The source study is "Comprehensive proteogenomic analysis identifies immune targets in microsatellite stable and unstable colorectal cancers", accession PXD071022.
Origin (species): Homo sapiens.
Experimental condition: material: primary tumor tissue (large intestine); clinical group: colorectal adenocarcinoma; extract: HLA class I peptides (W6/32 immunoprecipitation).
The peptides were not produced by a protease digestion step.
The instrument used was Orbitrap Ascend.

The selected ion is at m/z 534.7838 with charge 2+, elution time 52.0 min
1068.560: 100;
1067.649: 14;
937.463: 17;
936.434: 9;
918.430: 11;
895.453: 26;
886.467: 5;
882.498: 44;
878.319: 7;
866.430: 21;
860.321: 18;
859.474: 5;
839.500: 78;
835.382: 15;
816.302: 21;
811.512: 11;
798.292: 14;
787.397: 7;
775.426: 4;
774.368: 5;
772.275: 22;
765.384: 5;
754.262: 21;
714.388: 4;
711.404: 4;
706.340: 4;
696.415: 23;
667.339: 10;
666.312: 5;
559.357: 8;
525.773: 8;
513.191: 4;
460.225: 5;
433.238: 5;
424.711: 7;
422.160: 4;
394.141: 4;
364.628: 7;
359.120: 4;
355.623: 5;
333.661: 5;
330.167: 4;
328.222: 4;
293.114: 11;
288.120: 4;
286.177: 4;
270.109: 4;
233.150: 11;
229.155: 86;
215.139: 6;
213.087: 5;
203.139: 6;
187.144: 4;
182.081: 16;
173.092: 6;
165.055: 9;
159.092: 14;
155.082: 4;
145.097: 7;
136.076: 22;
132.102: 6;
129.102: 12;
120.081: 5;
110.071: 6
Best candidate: GEWHRVTAL
Estimated confidence: almost certain
Monoisotopic mass: 1067.5512 Da
Precursor mass error: +1.7 ppm
Matched intensity: 34%
Bonds covered: 7 of 8
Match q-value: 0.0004
Protein: Basement membrane-specific heparan sulfate proteoglycan core protein (HSPG2, P98160)
What each peak is:
1068.560: 100 (precursor);
1067.649: 14 (?);
937.463: 17 (b8);
936.434: 9 (?);
918.430: 11 (?);
895.453: 26 (?);
886.467: 5 (?);
882.498: 44 (y7);
878.319: 7 (?);
866.430: 21 (b7);
860.321: 18 (?);
859.474: 5 (?);
839.500: 78 (?);
835.382: 15 (?);
816.302: 21 (?);
811.512: 11 (?);
798.292: 14 (?);
787.397: 7 (?);
775.426: 4 (?);
774.368: 5 (?);
772.275: 22 (?);
765.384: 5 (b6);
754.262: 21 (?);
714.388: 4 (?);
711.404: 4 (?);
706.340: 4 (?);
696.415: 23 (y6);
667.339: 10 (?);
666.312: 5 (b5);
559.357: 8 (y5);
525.773: 8 (precursor-H2O 2+);
513.191: 4 (?);
460.225: 5 (b8-H2O 2+);
433.238: 5 (y7-NH3 2+);
424.711: 7 (b7-H2O 2+);
422.160: 4 (?);
394.141: 4 (?);
364.628: 7 (?);
359.120: 4 (?);
355.623: 5 (?);
333.661: 5 (b5 2+);
330.167: 4 (?);
328.222: 4 (?);
293.114: 11 (?);
288.120: 4 (?);
286.177: 4 (y3-H2O);
270.109: 4 (?);
233.150: 11 (?);
229.155: 86 (?);
215.139: 6 (?);
213.087: 5 (?);
203.139: 6 (y2);
187.144: 4 (?);
182.081: 16 (?);
173.092: 6 (?);
165.055: 9 (?);
159.092: 14 (immonium W);
155.082: 4 (?);
145.097: 7 (?);
136.076: 22 (?);
132.102: 6 (y1);
129.102: 12 (?);
120.081: 5 (?);
110.071: 6 (immonium H)
Another precursor seems to contribute: ATDLTREVY (2+), giving b2 173.092, y1 182.081, b3 288.120, y5 667.339, b7 787.397, b8 886.467, y7 895.453